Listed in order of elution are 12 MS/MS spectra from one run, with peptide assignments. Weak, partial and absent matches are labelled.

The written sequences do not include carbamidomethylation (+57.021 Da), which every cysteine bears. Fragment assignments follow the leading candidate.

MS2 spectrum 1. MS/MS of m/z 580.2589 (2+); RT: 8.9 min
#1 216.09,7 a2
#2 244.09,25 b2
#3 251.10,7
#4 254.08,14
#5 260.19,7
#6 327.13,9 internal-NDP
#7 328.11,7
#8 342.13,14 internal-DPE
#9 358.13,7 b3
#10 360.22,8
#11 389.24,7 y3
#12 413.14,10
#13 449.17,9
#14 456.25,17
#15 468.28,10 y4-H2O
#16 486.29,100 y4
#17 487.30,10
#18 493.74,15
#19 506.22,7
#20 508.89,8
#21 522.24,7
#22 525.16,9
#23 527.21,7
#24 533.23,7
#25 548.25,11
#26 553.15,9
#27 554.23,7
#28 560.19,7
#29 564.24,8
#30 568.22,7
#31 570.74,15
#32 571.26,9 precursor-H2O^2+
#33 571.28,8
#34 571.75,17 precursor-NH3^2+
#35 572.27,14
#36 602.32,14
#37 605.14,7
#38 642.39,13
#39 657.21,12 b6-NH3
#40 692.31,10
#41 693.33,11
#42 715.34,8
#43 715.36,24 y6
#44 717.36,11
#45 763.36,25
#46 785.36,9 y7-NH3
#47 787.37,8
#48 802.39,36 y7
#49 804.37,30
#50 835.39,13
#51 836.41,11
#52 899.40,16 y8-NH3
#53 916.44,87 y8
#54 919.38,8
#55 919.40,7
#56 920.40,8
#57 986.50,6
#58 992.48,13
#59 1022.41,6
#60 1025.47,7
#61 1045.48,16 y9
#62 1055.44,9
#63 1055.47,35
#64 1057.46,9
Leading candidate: NENSNDPELK (confident, 99%)
Mass error: -10.4 ppm
Bond coverage: 6 of 9
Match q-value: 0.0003

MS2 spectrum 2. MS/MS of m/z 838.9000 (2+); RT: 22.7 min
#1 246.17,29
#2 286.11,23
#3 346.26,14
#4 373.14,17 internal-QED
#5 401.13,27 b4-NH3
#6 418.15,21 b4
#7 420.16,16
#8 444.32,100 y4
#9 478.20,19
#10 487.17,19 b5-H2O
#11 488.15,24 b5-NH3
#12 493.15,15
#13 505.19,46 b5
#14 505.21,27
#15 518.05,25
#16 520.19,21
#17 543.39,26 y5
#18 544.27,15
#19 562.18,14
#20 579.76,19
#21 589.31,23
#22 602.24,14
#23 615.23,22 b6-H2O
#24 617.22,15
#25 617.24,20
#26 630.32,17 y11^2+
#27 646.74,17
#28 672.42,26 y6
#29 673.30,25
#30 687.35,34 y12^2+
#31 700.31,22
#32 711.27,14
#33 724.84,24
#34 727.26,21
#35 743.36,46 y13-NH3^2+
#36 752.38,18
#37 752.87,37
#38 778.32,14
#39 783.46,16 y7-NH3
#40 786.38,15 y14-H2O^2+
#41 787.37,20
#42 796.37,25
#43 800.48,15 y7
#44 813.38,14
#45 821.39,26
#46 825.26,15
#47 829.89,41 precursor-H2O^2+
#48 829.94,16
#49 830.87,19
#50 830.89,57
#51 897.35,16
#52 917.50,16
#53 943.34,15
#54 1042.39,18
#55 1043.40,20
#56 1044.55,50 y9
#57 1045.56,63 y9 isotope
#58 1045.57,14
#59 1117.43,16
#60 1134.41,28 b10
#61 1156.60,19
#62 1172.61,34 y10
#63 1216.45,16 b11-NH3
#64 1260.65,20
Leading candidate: SSENSQEDQEVVVVK (confident, 99%)
Mass error: -2.8 ppm
Bond coverage: 8 of 14
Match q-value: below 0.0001

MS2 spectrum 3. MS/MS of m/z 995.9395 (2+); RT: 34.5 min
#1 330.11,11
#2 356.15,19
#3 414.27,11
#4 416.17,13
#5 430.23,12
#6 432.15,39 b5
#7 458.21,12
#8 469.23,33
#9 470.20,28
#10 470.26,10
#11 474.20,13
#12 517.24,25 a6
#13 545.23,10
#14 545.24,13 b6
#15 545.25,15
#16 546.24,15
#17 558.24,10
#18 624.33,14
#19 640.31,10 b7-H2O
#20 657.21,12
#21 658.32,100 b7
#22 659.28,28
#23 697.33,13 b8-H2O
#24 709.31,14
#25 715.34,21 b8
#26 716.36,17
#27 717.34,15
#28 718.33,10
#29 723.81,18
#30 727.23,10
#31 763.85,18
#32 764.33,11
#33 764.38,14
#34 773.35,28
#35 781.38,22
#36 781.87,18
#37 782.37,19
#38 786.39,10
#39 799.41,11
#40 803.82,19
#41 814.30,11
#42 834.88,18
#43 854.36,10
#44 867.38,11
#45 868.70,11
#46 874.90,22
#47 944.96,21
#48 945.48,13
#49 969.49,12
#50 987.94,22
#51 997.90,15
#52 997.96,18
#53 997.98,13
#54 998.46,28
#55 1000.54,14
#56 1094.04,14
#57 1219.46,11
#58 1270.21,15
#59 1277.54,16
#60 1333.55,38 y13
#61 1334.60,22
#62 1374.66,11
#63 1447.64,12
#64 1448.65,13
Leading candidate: GADGMILGGPQSDSDTDAQR (tentative, 60%)

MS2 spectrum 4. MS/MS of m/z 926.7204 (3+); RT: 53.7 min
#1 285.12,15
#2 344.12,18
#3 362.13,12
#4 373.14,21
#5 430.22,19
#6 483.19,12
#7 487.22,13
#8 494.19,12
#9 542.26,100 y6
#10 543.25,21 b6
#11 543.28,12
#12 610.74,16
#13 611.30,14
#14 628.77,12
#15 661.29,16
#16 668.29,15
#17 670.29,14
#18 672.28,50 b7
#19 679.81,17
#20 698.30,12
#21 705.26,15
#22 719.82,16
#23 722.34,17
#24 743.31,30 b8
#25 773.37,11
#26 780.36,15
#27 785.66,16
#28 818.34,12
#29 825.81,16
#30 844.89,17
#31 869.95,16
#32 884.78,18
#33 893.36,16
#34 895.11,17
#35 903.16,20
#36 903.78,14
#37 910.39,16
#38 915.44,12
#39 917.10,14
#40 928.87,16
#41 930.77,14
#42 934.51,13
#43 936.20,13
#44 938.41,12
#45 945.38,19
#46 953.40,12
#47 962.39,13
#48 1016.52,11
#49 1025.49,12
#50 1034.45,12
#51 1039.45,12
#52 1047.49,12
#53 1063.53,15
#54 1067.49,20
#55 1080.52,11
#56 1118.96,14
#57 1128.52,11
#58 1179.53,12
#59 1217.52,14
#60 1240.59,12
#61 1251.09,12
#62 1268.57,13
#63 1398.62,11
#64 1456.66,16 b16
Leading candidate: DGAELGEAGGSTPNTVTMEMQCPPGNAS (tentative, 60%)

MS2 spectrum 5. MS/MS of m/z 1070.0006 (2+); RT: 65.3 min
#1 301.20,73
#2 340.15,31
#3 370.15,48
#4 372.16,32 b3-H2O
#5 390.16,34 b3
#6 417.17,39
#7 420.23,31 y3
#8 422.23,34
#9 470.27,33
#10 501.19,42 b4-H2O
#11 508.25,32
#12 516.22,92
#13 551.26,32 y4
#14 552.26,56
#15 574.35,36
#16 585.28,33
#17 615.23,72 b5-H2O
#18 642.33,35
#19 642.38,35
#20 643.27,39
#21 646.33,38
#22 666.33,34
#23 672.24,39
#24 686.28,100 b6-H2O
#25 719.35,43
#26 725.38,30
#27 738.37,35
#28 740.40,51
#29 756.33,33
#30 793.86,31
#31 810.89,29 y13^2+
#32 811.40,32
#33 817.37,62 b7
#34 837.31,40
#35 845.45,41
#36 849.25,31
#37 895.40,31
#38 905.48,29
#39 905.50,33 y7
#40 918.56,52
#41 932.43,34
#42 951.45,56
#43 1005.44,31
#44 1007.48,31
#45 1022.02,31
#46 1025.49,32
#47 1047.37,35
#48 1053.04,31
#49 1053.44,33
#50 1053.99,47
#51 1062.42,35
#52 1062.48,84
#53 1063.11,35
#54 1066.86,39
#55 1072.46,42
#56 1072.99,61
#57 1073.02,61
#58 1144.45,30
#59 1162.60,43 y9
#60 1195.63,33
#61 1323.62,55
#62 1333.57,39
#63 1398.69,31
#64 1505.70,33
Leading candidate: EPYENAICEQQLIMCIK (fairly confident, 90%)
Mass error: +0.9 ppm
Bond coverage: 7 of 16
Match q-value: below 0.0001

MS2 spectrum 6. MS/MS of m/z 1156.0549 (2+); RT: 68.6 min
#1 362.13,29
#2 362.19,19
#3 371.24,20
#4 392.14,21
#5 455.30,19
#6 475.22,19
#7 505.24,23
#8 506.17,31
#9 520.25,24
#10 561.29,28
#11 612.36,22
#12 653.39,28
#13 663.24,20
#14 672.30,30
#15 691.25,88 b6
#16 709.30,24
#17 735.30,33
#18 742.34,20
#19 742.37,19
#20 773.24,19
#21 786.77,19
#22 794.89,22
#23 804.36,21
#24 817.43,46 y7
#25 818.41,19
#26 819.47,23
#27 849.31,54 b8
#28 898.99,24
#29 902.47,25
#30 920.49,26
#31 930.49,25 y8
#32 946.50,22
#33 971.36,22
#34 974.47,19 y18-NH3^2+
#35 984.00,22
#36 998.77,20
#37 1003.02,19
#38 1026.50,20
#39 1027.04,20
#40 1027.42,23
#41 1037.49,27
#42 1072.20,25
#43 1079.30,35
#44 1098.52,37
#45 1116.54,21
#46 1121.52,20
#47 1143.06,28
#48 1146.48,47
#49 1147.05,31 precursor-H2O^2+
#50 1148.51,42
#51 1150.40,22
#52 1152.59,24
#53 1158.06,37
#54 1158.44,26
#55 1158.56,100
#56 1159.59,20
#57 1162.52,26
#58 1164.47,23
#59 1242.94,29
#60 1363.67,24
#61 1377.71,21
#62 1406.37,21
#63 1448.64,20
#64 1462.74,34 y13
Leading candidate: CEGACISAASFNIITQQVDAR (tentative, 60%)

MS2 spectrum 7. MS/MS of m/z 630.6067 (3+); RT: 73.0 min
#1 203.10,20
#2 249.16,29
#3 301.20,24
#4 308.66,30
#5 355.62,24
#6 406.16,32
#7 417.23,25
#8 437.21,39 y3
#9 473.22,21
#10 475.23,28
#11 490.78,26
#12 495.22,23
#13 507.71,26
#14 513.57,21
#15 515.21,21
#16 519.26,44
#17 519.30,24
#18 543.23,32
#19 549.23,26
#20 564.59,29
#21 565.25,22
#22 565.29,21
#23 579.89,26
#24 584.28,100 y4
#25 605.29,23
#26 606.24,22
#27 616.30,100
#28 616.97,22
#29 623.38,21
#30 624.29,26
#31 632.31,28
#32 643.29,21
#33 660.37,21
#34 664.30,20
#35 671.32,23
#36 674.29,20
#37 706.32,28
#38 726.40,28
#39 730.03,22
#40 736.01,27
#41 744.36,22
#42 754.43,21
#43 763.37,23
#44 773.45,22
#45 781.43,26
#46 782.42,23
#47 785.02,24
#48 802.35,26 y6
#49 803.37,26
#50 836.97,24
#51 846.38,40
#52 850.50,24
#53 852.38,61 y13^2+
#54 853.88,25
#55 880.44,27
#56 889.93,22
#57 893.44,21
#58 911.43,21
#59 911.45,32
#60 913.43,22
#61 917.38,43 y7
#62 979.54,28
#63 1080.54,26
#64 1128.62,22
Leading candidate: GEPFHEYLDSMFFDR (fairly confident, 90%)
Mass error: -5.7 ppm
Bond coverage: 5 of 14
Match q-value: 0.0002

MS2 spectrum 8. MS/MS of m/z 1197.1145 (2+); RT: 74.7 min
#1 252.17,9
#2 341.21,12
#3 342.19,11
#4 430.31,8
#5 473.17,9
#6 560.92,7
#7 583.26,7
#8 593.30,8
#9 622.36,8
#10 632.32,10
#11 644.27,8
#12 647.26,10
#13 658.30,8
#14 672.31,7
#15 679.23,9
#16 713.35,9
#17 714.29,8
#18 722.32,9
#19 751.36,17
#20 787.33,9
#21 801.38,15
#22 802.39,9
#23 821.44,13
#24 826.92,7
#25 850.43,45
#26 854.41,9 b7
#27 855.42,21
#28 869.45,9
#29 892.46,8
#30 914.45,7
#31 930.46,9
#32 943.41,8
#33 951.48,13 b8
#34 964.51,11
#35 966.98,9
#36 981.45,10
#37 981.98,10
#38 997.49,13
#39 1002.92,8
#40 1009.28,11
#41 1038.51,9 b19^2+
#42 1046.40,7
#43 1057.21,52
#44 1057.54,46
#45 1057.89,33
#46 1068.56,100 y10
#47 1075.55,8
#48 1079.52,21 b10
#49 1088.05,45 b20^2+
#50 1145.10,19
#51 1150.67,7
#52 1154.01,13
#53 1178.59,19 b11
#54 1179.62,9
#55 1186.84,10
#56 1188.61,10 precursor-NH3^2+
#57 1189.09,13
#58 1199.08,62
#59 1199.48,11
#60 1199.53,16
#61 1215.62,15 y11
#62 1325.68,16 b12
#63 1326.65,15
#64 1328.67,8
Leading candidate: TLTLCHQPGAVFPLGPQEEVLS (fairly confident, 90%)
Mass error: +2.0 ppm
Bond coverage: 7 of 21
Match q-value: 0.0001

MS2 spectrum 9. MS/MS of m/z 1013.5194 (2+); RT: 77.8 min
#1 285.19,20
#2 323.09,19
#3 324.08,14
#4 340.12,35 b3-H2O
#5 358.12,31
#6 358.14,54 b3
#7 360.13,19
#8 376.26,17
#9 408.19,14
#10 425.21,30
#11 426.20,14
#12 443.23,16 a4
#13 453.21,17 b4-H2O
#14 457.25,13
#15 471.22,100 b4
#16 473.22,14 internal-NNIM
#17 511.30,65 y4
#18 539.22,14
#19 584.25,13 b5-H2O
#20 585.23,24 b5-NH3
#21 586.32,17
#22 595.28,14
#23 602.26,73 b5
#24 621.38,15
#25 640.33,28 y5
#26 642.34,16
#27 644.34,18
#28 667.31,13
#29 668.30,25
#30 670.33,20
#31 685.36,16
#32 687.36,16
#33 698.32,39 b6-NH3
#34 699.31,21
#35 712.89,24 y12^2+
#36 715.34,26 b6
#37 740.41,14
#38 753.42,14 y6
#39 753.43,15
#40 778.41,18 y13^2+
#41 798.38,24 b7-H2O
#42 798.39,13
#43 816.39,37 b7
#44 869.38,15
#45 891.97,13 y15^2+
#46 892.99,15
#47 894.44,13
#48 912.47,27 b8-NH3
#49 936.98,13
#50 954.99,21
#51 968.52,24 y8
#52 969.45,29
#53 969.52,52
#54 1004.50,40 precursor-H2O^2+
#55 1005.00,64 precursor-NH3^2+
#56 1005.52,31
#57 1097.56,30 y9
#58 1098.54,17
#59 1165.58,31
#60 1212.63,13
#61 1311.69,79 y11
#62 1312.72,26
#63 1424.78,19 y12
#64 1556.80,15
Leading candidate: ENNIMITLETNIEHNLK (confident, 99%)
Mass error: +2.1 ppm
Bond coverage: 11 of 16
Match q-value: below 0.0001

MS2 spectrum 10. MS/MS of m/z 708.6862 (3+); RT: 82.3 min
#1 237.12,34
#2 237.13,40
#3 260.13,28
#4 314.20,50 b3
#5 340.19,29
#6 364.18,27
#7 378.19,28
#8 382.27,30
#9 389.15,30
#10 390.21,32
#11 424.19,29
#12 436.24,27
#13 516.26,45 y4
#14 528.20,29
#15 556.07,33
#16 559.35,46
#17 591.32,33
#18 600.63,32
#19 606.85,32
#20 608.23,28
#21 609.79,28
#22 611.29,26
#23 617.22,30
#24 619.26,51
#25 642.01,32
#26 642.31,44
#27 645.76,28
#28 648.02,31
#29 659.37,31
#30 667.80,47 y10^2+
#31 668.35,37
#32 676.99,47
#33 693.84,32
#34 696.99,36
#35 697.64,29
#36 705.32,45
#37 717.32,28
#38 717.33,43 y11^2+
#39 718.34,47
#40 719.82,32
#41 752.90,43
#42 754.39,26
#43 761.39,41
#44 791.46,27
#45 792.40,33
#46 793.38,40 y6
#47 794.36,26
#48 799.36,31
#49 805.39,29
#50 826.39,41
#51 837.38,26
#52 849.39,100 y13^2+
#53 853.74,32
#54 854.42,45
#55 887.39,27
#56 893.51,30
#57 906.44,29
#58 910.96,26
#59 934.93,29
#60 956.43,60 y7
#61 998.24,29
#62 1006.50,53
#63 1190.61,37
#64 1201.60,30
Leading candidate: LSILTYVSQYYNYFHGR (fairly confident, 90%)
Mass error: -5.1 ppm
Bond coverage: 7 of 16
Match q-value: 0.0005

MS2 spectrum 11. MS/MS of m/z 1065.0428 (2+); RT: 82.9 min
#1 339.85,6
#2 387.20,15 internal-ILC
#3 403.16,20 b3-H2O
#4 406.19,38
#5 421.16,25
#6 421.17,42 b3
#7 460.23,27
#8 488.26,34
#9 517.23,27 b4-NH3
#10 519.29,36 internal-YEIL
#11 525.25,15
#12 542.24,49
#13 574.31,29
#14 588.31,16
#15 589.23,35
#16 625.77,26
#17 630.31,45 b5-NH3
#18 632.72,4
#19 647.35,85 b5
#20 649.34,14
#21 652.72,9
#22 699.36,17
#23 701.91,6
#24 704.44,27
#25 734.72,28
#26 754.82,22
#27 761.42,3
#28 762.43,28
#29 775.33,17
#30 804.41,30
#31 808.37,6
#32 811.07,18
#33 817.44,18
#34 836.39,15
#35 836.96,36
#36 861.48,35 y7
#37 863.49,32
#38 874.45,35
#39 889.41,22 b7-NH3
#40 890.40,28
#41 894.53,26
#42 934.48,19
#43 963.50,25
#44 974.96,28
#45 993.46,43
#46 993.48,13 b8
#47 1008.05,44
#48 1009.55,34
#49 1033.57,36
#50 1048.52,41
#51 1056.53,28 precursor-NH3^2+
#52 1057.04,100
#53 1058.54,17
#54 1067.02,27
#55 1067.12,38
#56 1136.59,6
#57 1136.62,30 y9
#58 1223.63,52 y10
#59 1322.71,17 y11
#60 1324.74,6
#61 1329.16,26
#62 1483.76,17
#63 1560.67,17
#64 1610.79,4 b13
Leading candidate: QYEILCVSQFTLQCVLK (fairly confident, 90%)
Mass error: +0.6 ppm
Bond coverage: 7 of 16
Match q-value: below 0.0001

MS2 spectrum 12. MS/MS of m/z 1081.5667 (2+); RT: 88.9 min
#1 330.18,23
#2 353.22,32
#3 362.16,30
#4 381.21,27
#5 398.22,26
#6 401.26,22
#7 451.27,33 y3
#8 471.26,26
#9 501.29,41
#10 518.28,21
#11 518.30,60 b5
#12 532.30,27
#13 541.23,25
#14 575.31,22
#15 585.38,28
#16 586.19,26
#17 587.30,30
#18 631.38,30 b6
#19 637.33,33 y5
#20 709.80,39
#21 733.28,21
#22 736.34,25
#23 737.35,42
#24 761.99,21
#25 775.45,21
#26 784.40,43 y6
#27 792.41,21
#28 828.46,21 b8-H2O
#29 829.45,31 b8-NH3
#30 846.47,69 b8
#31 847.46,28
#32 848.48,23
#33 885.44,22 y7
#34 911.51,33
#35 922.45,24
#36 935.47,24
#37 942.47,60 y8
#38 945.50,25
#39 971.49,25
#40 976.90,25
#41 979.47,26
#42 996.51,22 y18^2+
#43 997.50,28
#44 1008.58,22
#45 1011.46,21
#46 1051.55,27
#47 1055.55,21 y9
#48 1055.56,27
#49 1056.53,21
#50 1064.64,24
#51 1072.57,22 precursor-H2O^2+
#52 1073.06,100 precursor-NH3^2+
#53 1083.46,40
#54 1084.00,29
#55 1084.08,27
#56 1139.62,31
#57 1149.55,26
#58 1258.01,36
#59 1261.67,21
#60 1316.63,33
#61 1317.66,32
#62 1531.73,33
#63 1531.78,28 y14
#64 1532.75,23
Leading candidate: AVFSILNTGGFLGTFADYIR (confident, 99%)
Mass error: -0.9 ppm
Bond coverage: 10 of 19
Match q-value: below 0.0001

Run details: The sample material stems from Homo sapiens. Recorded for this sample: material: esophagogastric junction tissue. The protease here was trypsin. Instrument | autoflex.